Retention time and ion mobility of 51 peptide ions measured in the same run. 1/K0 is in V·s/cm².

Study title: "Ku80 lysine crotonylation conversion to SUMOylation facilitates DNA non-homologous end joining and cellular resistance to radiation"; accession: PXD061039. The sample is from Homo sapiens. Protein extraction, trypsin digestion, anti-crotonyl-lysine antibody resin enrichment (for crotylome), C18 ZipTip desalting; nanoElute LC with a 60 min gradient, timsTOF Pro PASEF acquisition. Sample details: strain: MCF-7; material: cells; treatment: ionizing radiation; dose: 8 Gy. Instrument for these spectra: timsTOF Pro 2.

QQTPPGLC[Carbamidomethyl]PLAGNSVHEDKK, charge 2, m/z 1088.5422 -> 1/K0 1.201, RT 16.1 min
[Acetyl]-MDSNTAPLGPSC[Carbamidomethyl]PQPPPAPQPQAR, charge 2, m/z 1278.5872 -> 1/K0 1.295, RT 44.2 min
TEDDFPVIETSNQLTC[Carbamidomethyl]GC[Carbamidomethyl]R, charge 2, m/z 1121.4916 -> 1/K0 1.218, RT 49.3 min
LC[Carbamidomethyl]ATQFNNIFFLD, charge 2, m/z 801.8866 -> 1/K0 1.049, RT 84.2 min
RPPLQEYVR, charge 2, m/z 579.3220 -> 1/K0 0.922, RT 11.0 min
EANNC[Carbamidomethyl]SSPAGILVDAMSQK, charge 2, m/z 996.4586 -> 1/K0 1.182, RT 56.4 min
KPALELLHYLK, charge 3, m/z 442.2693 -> 1/K0 0.788, RT 36.2 min
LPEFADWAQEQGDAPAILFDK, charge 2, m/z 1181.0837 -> 1/K0 1.283, RT 79.1 min
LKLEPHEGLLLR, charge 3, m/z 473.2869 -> 1/K0 0.772, RT 28.9 min
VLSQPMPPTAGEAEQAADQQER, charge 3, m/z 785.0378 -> 1/K0 0.975, RT 31.4 min
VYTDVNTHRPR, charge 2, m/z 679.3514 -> 1/K0 0.985, RT 5.2 min
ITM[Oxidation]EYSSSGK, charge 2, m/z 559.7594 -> 1/K0 0.856, RT 3.1 min
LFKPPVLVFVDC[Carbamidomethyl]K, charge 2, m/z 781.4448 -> 1/K0 1.079, RT 60.3 min
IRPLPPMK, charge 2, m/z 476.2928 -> 1/K0 0.820, RT 11.4 min
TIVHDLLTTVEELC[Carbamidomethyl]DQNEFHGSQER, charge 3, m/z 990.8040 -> 1/K0 1.084, RT 77.5 min
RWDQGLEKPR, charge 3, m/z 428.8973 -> 1/K0 0.788, RT 7.1 min
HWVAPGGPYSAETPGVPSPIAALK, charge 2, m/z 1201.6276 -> 1/K0 1.318, RT 56.5 min
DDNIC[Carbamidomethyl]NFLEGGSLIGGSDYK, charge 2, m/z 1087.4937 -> 1/K0 1.200, RT 74.4 min
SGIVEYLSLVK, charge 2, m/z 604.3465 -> 1/K0 0.927, RT 62.9 min
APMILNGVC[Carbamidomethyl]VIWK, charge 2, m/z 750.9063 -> 1/K0 1.063, RT 69.3 min
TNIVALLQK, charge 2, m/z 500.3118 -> 1/K0 0.833, RT 41.1 min
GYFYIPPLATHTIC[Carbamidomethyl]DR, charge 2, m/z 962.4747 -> 1/K0 1.234, RT 57.7 min
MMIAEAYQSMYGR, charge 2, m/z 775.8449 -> 1/K0 1.048, RT 45.5 min
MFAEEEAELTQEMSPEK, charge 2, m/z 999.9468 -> 1/K0 1.159, RT 52.2 min
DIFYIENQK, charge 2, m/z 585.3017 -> 1/K0 0.915, RT 36.5 min
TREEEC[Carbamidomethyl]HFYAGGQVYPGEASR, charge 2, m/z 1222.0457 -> 1/K0 1.254, RT 18.0 min
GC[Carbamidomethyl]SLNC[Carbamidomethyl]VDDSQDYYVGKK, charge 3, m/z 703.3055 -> 1/K0 0.935, RT 21.0 min
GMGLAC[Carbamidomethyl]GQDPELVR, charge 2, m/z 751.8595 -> 1/K0 1.024, RT 32.2 min
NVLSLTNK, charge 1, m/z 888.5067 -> 1/K0 1.149, RT 16.7 min
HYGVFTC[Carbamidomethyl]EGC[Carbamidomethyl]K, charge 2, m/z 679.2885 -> 1/K0 0.975, RT 9.6 min
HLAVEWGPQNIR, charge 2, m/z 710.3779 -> 1/K0 1.012, RT 30.9 min
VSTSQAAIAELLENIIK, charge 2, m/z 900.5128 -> 1/K0 1.158, RT 86.6 min
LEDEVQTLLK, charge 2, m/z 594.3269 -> 1/K0 0.911, RT 39.8 min
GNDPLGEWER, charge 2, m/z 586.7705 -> 1/K0 0.889, RT 30.8 min
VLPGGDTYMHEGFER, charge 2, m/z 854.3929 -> 1/K0 1.150, RT 29.3 min
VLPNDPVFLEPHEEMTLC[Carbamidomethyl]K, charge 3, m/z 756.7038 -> 1/K0 0.929, RT 54.0 min
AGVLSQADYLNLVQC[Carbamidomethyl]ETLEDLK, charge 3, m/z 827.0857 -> 1/K0 1.048, RT 78.0 min
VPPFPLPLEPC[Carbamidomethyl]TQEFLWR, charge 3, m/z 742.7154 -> 1/K0 0.915, RT 84.0 min
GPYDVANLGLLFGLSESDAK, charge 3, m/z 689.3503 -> 1/K0 0.974, RT 83.1 min
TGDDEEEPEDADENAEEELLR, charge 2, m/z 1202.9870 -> 1/K0 1.216, RT 41.9 min
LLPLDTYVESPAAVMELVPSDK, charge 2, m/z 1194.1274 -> 1/K0 1.320, RT 82.9 min
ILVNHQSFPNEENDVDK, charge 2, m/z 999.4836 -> 1/K0 1.160, RT 21.3 min
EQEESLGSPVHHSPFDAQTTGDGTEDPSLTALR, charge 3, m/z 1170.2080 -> 1/K0 1.082, RT 42.9 min
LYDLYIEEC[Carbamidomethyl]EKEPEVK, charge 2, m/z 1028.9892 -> 1/K0 1.238, RT 39.6 min
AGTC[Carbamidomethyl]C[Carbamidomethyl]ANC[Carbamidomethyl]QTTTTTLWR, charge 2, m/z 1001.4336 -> 1/K0 1.151, RT 24.3 min
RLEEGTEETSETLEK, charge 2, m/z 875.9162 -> 1/K0 1.079, RT 9.5 min
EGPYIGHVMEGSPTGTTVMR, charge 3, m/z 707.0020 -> 1/K0 0.881, RT 32.1 min
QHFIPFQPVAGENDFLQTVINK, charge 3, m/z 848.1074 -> 1/K0 0.977, RT 74.2 min
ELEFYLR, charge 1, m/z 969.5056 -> 1/K0 1.199, RT 42.2 min
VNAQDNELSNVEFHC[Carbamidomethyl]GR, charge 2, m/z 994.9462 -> 1/K0 1.170, RT 23.4 min
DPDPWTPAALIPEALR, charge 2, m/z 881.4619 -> 1/K0 1.079, RT 82.4 min